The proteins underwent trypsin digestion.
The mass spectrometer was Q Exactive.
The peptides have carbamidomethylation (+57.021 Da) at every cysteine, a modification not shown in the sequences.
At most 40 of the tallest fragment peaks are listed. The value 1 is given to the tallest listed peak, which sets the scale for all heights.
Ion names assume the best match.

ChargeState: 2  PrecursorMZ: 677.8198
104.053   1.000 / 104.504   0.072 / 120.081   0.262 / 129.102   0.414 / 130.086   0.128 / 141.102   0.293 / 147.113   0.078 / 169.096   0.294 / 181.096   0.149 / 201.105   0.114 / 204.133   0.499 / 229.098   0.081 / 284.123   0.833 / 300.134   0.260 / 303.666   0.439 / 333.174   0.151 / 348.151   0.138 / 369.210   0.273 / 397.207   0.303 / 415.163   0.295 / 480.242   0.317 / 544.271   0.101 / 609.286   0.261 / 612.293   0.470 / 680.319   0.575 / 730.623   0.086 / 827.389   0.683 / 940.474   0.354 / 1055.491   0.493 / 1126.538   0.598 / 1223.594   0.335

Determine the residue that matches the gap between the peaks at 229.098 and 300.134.
Gap: 71.036 | Match: alanine (A) | Residue mass: 71.037

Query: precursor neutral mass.
Applying (m/z − 1.00728) × 2 yields 1353.625 Da.

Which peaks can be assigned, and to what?
mz,ion
147.113,y1
204.133,y2
333.174,y3
480.242,y4
609.286,y5
680.319,y6
827.389,y7
940.474,y8
1055.491,y9
1126.538,y10
1223.594,y11
612.293,y11++
229.098,b2
300.134,b3
415.163,b4
129.102,y1-H2O
130.086,y1-NH3
201.105,a2
141.102,int PA-CO
169.096,int PA
284.123,int PAD
348.151,int FAE
397.207,int PADL
544.271,int PADLF
104.053,imm M
120.081,imm F

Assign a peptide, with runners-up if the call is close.
1) MPADLFAEFEGK: firm

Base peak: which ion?
At m/z 104.053 the ion is imm M, which denotes the immonium ion of methionine.

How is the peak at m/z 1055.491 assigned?
What appears at m/z 1055.491 is y9, namely the last 9 residues (DLFAEFEGK), charge 1+.